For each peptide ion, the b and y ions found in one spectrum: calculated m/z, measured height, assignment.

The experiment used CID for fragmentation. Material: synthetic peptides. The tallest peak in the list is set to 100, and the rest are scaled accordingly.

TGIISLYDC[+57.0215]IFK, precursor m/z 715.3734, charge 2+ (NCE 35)
272.160 21 b3
294.181 13 y2
385.245 21 b4
407.265 5 y3
472.277 10 b5
567.296 32 y4
579.797 26 y9(2+)
585.361 15 b6
636.339 8 y10(2+)
664.850 3 y11(2+)
682.323 35 y5
748.424 8 b7
845.386 85 y6
863.451 8 b8
958.470 31 y7
1023.482 5 b9
1045.502 100 y8
1136.566 21 b10
1158.586 37 y9
1283.634 16 b11

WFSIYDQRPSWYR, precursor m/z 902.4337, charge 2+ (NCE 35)
334.155 5 b2
338.182 2 y2
421.187 6 b3
496.757 100 y7(2+)
524.262 4 y3
534.271 2 b4
554.270 2 y8(2+)
611.294 3 y4
635.802 2 y9(2+)
692.344 5 y10(2+)
697.334 2 b5
708.346 56 y5
735.860 14 y11(2+)
809.394 4 y12(2+)
812.361 24 b6
864.448 3 y6
992.506 83 y7
1096.521 23 b8
1107.533 3 y8
1270.596 2 y9
1280.606 1 b10
1466.685 3 b11
1629.749 9 b12

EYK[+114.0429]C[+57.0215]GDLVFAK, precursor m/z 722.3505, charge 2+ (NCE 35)
218.150 8 y2
365.218 63 y3
434.169 2 b6(2+)
464.287 18 y4
535.251 29 b3
576.298 100 y9(2+)
577.371 26 y5
613.779 1 b9(2+)
649.298 1 b10(2+)
657.829 18 y10(2+)
692.398 8 y6
695.282 5 b4
749.419 45 y7
752.303 2 b5
867.330 4 b6
909.450 97 y8
980.414 2 b7
1079.483 10 b8
1151.588 5 y9
1226.551 5 b9
1297.588 4 b10

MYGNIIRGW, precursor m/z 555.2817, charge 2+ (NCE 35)
205.097 5 y1
262.119 15 y2
295.111 24 b2
322.698 2 y5(2+)
352.133 8 b3
408.230 1 y7(2+)
418.220 40 y3
424.726 3 b7(2+)
453.237 2 b8(2+)
466.175 14 b4
489.761 12 y8(2+)
531.304 100 y4
579.260 28 b5
644.388 20 y5
692.344 10 b6
758.431 11 y6
815.452 94 y7
848.445 25 b7
905.466 11 b8
978.516 12 y8

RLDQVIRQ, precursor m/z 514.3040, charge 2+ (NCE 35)
270.192 13 b2
303.178 20 y2
385.219 33 b3
416.262 7 y3
436.253 13 y7(2+)
441.269 100 b7(2+)
643.389 40 y5
725.430 40 b6
758.416 47 y6
871.500 13 y7

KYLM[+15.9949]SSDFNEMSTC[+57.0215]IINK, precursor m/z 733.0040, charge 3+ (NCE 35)
244.166 15 y4(2+)
261.156 34 y2
276.646 4 b4(2+)
292.166 4 b2
324.181 6 y5(2+)
363.678 6 b6(2+)
374.240 26 y3
405.250 6 b3
418.221 8 y7(2+)
421.192 6 b7(2+)
483.741 9 y8(2+)
487.324 28 y4
494.726 4 b8(2+)
548.262 15 y9(2+)
551.747 11 b9(2+)
552.285 15 b4
605.284 30 y10(2+)
616.269 75 b10(2+)
639.317 11 b5
647.354 57 y5
678.818 11 y11(2+)
681.789 55 b11(2+)
725.305 23 b12(2+)
726.349 4 b6
748.402 40 y6
775.829 8 b13(2+)
779.847 8 y13(2+)
823.363 13 y14(2+)
835.434 100 y7
841.376 15 b7
855.844 51 b14(2+)
896.881 19 y15(2+)
912.386 47 b15(2+)
953.423 8 y16(2+)
966.475 32 y8
968.928 51 b16(2+)
988.444 23 b8
1025.950 58 b17(2+)
1034.955 8 y17(2+)
1095.517 8 y9
1102.487 9 b9
1209.560 2 y10
1231.530 15 b10
1362.570 6 b11

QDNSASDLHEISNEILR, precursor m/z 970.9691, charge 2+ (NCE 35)
288.203 4 y2
401.287 12 y3
445.168 3 b4
516.205 4 b5
530.330 8 y4
549.228 3 b10(2+)
555.799 4 y9(2+)
603.237 3 b6
612.341 5 y10(2+)
644.373 14 y5
649.286 1 b12(2+)
669.854 3 y11(2+)
713.370 11 y12(2+)
718.264 8 b7
731.405 100 y6
748.889 14 y13(2+)
770.829 2 b14(2+)
792.405 19 y14(2+)
827.371 5 b15(2+)
831.348 8 b8
844.489 67 y7
849.426 33 y15(2+)
883.913 7 b16(2+)
906.940 17 y16(2+)
973.531 7 y8
1097.449 31 b10
1110.590 92 y9
1210.533 43 b11
1223.674 59 y10
1297.566 8 b12
1338.701 25 y11
1411.608 5 b13
1425.733 33 y12
1496.770 10 y13
1540.651 5 b14
1583.802 4 y14
1653.735 7 b15
1766.819 8 b16

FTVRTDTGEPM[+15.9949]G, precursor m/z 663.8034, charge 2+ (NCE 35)
223.075 2 y2
320.127 54 y3
504.293 4 b4
506.192 2 y5
539.745 2 y10(2+)
552.770 4 b10(2+)
590.269 2 y11(2+)
605.341 1 b5
607.239 4 y6
626.287 16 b11(2+)
720.367 5 b6
821.415 8 b7
823.314 3 y8
878.437 4 b8
979.415 2 y9
1007.479 100 b9
1078.483 2 y10

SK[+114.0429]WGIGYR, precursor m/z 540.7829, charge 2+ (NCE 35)
175.119 4 y1
254.648 1 y4(2+)
330.177 26 b2
338.182 4 y2
395.204 33 y3
497.267 8 y7(2+)
508.288 10 y4
516.257 26 b3
565.309 38 y5
573.278 4 b4
686.362 18 b5
743.383 3 b6
751.389 100 y6
906.447 7 b7